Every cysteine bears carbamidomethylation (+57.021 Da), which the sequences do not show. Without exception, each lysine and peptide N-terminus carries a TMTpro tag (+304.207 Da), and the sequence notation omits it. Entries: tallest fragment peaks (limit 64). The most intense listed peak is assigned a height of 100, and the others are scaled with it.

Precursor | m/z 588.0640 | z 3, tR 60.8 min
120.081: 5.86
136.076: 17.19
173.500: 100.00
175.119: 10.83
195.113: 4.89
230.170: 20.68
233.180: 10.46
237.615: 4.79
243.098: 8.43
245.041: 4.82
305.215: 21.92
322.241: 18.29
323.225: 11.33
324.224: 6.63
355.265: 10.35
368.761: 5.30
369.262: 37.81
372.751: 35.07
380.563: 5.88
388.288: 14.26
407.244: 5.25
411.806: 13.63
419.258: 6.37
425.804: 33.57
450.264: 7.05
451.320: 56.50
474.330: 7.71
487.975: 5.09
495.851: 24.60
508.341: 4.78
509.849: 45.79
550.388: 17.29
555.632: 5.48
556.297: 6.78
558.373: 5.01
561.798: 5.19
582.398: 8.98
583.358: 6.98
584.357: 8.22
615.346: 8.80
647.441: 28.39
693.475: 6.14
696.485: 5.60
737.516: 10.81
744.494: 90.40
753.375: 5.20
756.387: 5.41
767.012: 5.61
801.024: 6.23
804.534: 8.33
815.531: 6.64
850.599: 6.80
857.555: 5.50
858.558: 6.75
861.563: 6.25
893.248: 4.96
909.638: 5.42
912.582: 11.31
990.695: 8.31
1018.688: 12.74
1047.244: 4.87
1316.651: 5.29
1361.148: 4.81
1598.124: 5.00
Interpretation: KLPAPPVK [very high, 99%]
Modified residues: only the fixed ones; Chemical formula: C65[13C]21H147N13[15N]6O18; Bond coverage: 7 of 7; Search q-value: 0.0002
Marked peaks: 451.320 = y1; 550.388 = y2; 647.441 = y3; 324.224 = y3^2; 744.494 = y4; 372.751 = y4^2; 815.531 = y5; 912.582 = y6; 737.516 = b1; 369.262 = b1^2; 850.599 = b2; 425.804 = b2^2; 474.330 = b3^2; 1018.688 = b4; 509.849 = b4^2; 558.373 = b5^2; 990.695 = a4; 195.113 = int. PP; 305.215 = whole tag

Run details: Taxon: Rattus norvegicus. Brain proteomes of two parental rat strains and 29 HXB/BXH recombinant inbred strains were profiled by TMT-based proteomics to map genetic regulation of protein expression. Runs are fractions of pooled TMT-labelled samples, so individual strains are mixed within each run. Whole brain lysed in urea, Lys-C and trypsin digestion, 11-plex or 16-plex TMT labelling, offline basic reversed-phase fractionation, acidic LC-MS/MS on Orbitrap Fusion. The protease used was trypsin. Spectra were acquired by HCD fragmentation; the instrument was Orbitrap Fusion.